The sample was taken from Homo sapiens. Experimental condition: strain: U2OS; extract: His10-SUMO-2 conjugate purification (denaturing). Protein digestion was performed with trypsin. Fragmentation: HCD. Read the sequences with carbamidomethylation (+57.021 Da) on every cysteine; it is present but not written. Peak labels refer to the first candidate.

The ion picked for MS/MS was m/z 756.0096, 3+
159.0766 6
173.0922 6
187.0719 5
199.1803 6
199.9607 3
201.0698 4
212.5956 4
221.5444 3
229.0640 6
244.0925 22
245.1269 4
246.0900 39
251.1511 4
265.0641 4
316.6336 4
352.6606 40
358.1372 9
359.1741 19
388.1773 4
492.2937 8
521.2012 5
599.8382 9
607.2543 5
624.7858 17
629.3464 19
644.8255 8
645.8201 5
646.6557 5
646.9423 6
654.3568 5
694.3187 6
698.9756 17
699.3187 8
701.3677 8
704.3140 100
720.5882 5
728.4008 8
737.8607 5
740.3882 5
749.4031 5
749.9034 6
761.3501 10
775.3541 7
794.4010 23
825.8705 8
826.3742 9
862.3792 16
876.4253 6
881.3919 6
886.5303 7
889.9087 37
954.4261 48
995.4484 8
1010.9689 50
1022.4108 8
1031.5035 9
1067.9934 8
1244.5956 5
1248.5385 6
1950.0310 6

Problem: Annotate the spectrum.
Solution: 704.3140 (y6) | 1010.9689 (y17 2+) | 954.4261 (y16 2+) | 352.6606 (y6 2+) | 246.0900 (b2) | 889.9087 (y15 2+) | 359.1741 (b3) | 862.3792 (y8) | 761.3501 (y13 2+) | 826.3742 (y14 2+ M+1) | 1067.9934 (y18 2+) | 1022.4108 (y9) | 825.8705 (y14 2+) | 775.3541 (y7) | 229.0640 (b2-NH3) | 881.3919 (y15-NH3 2+) | 159.0766 (SA internal) | 694.3187 (b11-NH3 2+) | 1244.5956 (b10) | 607.2543 (y5) | 388.1773 (y7 2+) | 245.1269 (PF internal)

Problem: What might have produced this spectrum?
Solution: MNLEQERPFVCSAPGCSQR (confident, 99%)

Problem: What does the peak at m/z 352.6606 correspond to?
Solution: m/z: 352.6606 | Ion: y6 2+ | Description: the last 6 residues (PGCSQR), charge 2+

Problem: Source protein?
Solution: Cyclic AMP-responsive element-binding protein 5 (CREB5, Q02930), residues 8 to 26.